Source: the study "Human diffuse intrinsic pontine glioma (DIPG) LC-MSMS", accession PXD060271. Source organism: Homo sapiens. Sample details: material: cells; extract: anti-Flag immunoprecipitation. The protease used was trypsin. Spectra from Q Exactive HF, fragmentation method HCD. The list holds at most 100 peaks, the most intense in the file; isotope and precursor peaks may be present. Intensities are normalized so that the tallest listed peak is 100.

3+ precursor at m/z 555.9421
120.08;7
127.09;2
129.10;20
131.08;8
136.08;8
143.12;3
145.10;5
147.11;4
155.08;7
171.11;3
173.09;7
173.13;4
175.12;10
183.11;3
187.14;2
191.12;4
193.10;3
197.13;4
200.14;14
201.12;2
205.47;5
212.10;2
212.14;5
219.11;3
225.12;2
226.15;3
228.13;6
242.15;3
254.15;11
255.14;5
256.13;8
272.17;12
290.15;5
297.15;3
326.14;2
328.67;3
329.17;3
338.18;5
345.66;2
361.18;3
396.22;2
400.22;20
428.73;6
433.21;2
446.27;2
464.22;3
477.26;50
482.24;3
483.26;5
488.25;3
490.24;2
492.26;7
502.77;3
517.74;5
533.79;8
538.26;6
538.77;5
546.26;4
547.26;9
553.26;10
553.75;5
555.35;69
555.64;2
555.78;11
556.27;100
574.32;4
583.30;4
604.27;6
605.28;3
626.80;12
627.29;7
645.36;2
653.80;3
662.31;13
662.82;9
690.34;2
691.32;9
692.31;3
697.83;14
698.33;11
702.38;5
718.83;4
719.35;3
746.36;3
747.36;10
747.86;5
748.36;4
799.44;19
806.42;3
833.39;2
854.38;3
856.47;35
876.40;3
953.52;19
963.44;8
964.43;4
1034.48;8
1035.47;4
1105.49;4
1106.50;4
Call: ATVAAFAASEGHSH(+57.02)PR
ID confidence: 65%
Alternative assignments: ATVAAFAASEGH(+57.02)SHPR, 20%
Localization is not certain.
Observed mass: 1664.804 Da
Ions assigned (first sequence):
ion	m/z
immonium F	120.08
a2	145.10
b2-18	155.08
b2	173.09
y1	175.12
internal VAA	242.15
b3-18	254.15
y2-17	255.14
y2	272.17
internal AAF	290.15
b5-18	396.22
y9(2+)	517.74
y10(2+)	553.26
y11(2+)	626.80
y11(2+) isotope	627.29
y12-17(2+)	653.80
y12(2+)	662.31
y12(2+) isotope	662.82
y5	690.34
b14(2+)	697.83
b14(2+) isotope	698.33
b15(2+)	746.36
y6	747.36
y7	876.40
y8	963.44
y9	1034.48
y9 isotope	1035.47
y10	1105.49
y10 isotope	1106.50